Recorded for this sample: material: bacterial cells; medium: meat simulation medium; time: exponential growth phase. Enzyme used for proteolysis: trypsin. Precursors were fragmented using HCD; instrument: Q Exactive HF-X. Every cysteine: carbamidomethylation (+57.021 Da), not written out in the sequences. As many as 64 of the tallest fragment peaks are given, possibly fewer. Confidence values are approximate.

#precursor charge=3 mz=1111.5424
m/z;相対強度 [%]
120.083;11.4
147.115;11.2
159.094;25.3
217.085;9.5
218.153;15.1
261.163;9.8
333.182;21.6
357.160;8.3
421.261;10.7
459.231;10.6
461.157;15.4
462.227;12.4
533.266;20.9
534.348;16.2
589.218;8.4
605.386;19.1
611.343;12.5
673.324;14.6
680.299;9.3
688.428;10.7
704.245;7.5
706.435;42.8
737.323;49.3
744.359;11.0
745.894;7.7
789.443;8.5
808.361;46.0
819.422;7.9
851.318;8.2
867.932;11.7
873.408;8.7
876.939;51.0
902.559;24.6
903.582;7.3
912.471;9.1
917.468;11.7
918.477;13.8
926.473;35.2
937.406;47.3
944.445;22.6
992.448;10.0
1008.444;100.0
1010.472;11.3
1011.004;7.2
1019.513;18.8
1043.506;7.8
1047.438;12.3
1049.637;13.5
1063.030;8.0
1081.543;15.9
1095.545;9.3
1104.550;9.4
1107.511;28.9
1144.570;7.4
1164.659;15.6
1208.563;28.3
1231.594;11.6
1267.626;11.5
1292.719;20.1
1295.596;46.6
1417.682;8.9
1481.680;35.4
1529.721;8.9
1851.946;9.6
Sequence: LGIHIATPVFDGASEEDVWSTVAEAGM(+15.99)AEDAK
Probability: 0.99
Mods: oxidation on M27
Elemental formula: C145H222N36O52S
Error: +15.0 ppm
Organism: Brochothrix thermosphacta
Neutral mass: 3331.605 Da
Peak labels:
| m/z | ion |
|---|---|
| 120.083 | imm(F) |
| 147.115 | y1 |
| 159.094 | imm(W) |
| 217.085 | internal SE |
| 218.153 | y2 |
| 333.182 | y3 |
| 421.261 | b4 |
| 459.231 | internal PVFD |
| 461.157 | internal SEED |
| 462.227 | y4 |
| 533.266 | y5 |
| 534.348 | b5 |
| 605.386 | b6 |
| 611.343 | b12²⁺ |
| 673.324 | y7-CH4SO |
| 680.299 | y6 |
| 688.428 | b7-H2O |
| 706.435 | b7 |
| 737.323 | y7 |
| 744.359 | y8-CH4SO |
| 745.894 | b15-H2O²⁺ |
| 808.361 | y8 |
| 819.422 | b16²⁺ |
| 867.932 | b17-H2O²⁺ |
| 873.408 | y9-CH4SO |
| 876.939 | b17²⁺ |
| 902.559 | b9 |
| 917.468 | b18-H2O²⁺ |
| 926.473 | b18²⁺ |
| 937.406 | y9 |
| 944.445 | y10-CH4SO |
| 1008.444 | y10 |
| 1019.513 | b19²⁺ |
| 1049.637 | b10 |
| 1063.030 | b20²⁺ |
| 1104.550 | b21-H2O²⁺ |
| 1107.511 | y11 |
| 1144.570 | y12-CH4SO |
| 1164.659 | b11 |
| 1208.563 | y12 |
| 1231.594 | y13-CH4SO |
| 1292.719 | b13 |
| 1295.596 | y13 |
| 1417.682 | y14-CH4SO |
| 1481.680 | y14 |
| 1851.946 | b18 |
Looks chimeric with: LFVGNYDFWYESSQLAQR, charge 2, m/z 1112.05; its peaks: b2 261.163, y8 918.477, y9 1081.543, y10 1267.626, y12 1529.721